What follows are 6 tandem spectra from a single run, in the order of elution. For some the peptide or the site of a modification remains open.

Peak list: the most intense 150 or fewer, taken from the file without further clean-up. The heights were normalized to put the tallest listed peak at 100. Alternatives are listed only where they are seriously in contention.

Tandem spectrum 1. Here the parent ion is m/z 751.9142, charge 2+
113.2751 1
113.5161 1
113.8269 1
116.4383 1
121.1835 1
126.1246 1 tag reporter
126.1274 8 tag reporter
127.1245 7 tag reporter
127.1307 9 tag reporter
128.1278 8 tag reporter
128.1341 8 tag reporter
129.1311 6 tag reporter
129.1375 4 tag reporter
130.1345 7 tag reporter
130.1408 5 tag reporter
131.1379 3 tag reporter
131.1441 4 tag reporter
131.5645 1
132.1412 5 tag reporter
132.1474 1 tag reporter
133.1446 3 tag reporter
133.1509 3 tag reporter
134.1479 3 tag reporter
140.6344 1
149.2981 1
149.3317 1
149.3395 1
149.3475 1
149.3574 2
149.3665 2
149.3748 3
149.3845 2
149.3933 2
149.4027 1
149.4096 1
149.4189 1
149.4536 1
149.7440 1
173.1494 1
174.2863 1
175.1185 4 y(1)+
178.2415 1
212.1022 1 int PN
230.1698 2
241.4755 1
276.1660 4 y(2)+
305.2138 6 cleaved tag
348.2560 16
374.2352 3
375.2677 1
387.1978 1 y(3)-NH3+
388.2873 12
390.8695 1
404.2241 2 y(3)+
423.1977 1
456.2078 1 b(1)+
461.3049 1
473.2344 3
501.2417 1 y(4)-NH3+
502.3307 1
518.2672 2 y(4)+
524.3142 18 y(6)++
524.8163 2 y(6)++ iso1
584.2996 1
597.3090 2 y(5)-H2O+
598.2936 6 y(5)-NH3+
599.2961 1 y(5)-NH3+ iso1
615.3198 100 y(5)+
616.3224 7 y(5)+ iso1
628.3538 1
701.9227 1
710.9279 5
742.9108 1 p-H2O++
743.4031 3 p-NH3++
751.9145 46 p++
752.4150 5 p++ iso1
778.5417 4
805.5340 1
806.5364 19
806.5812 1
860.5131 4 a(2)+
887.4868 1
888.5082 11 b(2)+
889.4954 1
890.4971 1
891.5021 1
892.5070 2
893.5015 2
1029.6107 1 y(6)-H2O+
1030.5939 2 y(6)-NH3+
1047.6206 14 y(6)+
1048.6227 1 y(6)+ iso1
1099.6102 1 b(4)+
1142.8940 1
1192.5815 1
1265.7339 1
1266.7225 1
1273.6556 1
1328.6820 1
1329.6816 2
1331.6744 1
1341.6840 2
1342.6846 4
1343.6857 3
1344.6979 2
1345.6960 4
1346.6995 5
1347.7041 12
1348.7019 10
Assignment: [TMTpro]-C[Trioxidation]K[TMTpro]PNQTR
Confidence in the match: probable, 90%
Share of listed intensity explained: 69%
Backbone bonds with an ion: 6 of 6

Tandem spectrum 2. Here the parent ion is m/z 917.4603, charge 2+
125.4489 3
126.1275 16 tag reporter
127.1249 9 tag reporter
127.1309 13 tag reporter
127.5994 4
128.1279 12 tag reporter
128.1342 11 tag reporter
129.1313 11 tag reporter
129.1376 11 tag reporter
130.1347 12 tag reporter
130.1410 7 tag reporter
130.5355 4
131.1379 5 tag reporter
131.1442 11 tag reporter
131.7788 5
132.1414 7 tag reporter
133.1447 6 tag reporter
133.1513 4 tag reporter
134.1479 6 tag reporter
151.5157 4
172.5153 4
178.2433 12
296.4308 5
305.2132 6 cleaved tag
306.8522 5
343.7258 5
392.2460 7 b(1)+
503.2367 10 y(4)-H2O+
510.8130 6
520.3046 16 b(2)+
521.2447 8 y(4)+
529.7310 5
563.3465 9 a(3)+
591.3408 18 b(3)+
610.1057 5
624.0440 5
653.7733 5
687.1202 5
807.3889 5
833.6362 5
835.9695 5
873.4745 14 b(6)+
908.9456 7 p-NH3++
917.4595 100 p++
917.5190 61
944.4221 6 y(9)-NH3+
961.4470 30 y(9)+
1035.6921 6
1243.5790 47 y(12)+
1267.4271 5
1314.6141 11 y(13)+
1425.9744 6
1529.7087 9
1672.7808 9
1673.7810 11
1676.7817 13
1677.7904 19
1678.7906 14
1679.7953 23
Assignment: [TMTpro]-SQAPGQPGASQW[Oxidation]GSR
Confidence in the match: unlikely, 35%

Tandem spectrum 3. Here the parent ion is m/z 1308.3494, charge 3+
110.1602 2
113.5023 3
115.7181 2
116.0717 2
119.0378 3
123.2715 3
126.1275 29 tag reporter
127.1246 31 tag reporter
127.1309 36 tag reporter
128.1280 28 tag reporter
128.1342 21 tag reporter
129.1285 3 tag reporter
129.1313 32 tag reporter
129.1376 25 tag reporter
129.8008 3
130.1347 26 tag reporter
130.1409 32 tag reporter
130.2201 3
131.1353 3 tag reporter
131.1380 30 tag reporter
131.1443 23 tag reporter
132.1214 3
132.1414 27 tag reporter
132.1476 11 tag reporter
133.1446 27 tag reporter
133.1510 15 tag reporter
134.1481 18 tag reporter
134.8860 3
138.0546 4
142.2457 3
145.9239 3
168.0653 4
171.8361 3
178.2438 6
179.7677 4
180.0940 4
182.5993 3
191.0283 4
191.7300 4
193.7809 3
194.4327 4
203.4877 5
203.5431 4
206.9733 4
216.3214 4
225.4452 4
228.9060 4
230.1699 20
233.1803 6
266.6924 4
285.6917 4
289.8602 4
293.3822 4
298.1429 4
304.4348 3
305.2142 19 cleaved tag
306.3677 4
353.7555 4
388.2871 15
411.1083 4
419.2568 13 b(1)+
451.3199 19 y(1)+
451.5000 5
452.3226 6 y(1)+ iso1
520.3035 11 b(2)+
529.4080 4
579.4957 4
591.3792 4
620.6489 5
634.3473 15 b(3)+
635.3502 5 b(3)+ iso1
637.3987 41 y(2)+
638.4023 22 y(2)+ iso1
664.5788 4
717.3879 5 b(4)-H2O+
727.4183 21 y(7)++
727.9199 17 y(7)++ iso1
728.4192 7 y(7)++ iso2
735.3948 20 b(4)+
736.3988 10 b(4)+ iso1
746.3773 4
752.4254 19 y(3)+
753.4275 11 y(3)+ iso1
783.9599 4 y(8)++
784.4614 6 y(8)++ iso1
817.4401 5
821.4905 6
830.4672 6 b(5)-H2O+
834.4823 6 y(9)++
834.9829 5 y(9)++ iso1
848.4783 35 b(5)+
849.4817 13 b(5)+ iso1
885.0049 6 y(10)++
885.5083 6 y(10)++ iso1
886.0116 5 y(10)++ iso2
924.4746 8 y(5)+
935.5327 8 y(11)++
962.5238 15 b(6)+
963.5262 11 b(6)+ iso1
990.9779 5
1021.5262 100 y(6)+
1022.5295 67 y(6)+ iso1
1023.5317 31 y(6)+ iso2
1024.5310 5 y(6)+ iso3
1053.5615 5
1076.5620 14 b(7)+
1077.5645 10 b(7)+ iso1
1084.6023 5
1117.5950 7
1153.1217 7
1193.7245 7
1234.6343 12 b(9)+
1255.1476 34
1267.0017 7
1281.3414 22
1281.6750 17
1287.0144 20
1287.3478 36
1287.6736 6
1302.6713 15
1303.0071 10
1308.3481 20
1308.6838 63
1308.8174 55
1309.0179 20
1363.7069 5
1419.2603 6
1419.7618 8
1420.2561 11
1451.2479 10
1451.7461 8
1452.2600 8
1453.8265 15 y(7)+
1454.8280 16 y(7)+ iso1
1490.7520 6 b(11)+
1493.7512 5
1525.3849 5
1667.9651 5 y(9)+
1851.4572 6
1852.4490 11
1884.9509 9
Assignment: [TMTpro]-NTNTINNGTQQQAQSM[Oxidation]TTTIK[TMTpro]PGDDWK[TMTpro] as its M+2 isotope
Confidence in the match: confident, 98%
Share of listed intensity explained: 62%
Backbone bonds with an ion: 19 of 26
Species: Homo sapiens

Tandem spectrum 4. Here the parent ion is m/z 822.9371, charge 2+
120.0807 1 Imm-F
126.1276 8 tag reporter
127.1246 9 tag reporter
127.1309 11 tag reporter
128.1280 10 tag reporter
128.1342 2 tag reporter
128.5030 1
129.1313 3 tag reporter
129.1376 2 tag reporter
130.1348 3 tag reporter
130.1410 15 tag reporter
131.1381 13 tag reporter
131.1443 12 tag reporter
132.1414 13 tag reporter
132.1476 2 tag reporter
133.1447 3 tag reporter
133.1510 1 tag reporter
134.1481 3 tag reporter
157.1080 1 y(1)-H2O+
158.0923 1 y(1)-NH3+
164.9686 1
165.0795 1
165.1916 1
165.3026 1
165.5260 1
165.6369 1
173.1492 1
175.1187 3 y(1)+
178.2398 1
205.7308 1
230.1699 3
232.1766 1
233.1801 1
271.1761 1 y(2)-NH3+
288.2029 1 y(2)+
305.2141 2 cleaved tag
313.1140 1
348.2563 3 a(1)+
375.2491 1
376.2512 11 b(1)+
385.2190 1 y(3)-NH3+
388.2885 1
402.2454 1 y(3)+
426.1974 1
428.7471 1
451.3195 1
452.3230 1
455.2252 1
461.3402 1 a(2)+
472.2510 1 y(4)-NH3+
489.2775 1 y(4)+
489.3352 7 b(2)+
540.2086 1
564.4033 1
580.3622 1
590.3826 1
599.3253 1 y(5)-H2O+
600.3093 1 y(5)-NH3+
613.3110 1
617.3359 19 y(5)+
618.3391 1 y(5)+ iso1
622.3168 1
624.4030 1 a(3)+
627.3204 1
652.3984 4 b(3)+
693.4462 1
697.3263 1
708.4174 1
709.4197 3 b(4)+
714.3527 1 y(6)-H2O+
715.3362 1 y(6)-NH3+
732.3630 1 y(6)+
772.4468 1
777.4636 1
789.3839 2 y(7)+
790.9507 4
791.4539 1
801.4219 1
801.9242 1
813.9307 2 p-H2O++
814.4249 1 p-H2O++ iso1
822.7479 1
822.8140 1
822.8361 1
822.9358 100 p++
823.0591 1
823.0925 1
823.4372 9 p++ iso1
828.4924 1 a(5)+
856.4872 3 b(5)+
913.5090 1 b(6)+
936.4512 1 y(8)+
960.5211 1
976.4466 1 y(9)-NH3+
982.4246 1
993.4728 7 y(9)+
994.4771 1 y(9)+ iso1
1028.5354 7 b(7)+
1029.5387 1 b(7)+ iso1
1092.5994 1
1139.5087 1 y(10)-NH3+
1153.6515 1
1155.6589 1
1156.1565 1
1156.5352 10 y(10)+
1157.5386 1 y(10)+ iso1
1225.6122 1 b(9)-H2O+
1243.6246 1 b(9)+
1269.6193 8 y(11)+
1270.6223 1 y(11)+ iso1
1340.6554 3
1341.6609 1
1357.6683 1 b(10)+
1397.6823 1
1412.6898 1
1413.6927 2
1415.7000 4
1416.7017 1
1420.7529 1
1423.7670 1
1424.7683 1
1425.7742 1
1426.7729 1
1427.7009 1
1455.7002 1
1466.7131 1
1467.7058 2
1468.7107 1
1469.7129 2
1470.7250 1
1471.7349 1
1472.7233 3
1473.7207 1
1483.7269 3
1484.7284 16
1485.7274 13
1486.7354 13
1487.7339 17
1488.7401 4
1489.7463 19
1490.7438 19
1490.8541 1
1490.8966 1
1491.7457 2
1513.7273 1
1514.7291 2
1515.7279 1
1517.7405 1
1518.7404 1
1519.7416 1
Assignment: [TMTpro]-AIYGFGDQSNLR
Confidence in the match: confident, 99%
Share of listed intensity explained: 67%
Backbone bonds with an ion: 11 of 11
Species: Homo sapiens
Peptide ends: one end was not made by the enzyme

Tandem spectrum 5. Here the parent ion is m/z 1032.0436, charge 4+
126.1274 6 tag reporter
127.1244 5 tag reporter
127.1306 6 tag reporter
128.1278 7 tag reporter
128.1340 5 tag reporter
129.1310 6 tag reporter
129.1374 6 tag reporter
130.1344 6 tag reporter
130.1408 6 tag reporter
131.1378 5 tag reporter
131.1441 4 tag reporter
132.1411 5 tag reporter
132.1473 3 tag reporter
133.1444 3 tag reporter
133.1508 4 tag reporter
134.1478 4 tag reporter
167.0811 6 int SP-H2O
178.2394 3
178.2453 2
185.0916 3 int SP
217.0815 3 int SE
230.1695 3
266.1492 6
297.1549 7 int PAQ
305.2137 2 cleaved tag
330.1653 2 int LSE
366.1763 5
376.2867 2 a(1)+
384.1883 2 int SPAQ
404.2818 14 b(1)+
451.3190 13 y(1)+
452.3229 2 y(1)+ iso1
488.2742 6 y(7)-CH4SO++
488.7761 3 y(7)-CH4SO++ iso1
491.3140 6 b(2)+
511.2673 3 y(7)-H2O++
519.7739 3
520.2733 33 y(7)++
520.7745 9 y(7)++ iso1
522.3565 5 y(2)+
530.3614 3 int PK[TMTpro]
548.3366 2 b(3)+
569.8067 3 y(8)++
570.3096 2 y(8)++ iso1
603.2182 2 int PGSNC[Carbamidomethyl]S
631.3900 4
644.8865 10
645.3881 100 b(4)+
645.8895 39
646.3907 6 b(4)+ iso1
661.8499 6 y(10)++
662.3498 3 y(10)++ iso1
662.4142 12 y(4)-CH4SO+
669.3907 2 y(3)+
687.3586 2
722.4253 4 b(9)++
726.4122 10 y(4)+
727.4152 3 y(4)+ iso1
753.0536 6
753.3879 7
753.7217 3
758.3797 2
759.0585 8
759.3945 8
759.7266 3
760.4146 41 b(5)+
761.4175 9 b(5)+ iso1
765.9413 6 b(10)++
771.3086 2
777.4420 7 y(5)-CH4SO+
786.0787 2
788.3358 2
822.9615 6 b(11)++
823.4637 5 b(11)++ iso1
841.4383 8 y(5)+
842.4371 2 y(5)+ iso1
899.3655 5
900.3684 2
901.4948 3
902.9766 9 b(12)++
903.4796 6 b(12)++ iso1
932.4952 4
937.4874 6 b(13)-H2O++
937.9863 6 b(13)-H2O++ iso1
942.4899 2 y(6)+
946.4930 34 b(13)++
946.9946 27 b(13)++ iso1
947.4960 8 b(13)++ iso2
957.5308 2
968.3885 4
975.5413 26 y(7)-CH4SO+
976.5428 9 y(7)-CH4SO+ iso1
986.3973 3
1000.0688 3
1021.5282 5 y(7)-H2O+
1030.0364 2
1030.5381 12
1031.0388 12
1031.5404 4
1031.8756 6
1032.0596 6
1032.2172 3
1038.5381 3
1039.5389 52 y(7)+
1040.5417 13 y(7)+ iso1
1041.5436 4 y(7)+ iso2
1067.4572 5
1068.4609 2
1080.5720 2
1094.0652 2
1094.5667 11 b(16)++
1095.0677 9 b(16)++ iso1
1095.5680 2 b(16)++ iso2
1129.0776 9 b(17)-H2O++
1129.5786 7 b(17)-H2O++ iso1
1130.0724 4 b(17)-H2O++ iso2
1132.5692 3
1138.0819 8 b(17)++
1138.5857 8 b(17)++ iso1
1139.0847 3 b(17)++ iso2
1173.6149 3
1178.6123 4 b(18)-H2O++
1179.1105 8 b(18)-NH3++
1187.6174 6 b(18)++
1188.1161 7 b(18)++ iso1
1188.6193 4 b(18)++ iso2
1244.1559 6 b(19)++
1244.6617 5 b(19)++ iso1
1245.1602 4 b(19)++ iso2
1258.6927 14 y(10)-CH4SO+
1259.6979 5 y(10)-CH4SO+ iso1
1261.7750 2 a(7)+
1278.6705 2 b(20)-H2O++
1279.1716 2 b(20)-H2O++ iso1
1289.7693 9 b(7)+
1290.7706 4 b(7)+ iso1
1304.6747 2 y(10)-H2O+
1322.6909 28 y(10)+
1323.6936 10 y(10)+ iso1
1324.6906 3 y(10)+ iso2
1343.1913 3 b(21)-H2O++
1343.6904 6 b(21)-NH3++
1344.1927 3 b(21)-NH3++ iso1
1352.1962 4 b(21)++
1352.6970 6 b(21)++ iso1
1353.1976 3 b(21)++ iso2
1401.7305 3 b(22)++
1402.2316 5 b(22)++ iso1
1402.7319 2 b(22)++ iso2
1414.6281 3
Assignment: [TMTpro]-VSGPDPK[TMTpro]PGSNC[Carbamidomethyl]SPAQSVLSEVPSVPTN[Deamidated]GM[Oxidation]AK[TMTpro] as its M+1 isotope
Confidence in the match: probable, 90%
Share of listed intensity explained: 80%
Backbone bonds with an ion: 25 of 31
Species: Homo sapiens

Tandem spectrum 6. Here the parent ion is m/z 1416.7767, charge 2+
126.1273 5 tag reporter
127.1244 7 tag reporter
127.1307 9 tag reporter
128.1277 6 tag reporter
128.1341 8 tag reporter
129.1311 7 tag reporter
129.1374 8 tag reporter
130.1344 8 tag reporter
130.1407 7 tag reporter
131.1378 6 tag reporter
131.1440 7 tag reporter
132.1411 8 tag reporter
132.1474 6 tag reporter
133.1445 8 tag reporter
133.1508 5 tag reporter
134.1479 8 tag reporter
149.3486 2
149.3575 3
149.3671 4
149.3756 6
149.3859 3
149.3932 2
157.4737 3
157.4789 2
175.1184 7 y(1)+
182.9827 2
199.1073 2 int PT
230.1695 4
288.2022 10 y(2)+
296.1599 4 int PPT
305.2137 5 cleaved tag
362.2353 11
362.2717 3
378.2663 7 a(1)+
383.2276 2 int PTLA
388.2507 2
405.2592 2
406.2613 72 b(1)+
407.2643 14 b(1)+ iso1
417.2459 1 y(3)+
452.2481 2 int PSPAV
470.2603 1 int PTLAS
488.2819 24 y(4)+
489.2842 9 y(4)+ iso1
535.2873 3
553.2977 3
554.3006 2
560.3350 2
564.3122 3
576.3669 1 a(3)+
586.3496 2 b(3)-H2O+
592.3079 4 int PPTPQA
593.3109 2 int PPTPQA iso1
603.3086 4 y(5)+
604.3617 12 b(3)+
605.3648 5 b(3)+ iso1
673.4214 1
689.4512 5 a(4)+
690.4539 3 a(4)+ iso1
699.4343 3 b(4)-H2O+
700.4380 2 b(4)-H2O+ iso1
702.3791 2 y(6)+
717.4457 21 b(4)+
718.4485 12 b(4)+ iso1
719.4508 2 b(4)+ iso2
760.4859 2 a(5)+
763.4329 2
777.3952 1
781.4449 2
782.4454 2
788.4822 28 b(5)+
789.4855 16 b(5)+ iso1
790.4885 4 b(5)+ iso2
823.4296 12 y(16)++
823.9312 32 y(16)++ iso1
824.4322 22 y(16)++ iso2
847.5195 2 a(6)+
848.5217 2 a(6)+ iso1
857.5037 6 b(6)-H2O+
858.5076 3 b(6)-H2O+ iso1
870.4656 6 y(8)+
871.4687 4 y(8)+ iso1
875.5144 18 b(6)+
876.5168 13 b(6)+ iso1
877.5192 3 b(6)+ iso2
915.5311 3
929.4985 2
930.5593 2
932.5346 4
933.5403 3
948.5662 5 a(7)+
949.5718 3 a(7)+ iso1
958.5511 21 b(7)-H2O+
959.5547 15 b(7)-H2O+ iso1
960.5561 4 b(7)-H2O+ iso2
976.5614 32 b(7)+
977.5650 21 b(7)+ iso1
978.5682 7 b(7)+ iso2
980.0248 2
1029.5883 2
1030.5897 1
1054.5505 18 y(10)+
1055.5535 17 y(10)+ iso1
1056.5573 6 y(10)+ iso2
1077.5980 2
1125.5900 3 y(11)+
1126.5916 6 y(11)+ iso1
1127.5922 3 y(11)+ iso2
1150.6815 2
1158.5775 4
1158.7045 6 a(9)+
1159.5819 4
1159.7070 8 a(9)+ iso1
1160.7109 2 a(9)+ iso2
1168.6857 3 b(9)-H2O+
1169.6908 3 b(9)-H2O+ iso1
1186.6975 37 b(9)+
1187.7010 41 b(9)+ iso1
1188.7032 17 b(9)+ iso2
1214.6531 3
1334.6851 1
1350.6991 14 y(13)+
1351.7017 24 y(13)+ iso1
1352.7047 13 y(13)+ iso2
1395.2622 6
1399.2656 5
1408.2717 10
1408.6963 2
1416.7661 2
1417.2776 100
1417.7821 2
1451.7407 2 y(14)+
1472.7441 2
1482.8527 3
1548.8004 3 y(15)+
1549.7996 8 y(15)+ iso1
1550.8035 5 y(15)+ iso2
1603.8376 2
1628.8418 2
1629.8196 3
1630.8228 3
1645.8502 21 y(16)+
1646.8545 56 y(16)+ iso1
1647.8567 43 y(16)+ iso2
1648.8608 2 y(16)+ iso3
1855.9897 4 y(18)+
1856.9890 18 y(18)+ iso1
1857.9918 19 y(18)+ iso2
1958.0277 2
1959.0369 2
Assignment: [TMTpro]-TPTLASTPIPPTPQAPSPAVDAEIR as its M+1 isotope
Confidence in the match: confident, 99%
Share of listed intensity explained: 81%
Backbone bonds with an ion: 19 of 24
Species: Homo sapiens

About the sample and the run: The sample comes from Homo sapiens. The study asks how threonine and the tRNA t6A-modifying enzyme YRDC support elevated translation in glioblastoma stem cells. Proteomes of patient-derived glioblastoma stem cells grown in control or threonine-altered medium were compared using multiplexed TMTpro labelling. Sample details: strain: GSC456; material: glioblastoma stem cells; health: glioblastoma; fraction: 04. Proteins were digested with trypsin. Tandem mass spectra were obtained on Orbitrap Fusion Lumos by means of HCD fragmentation.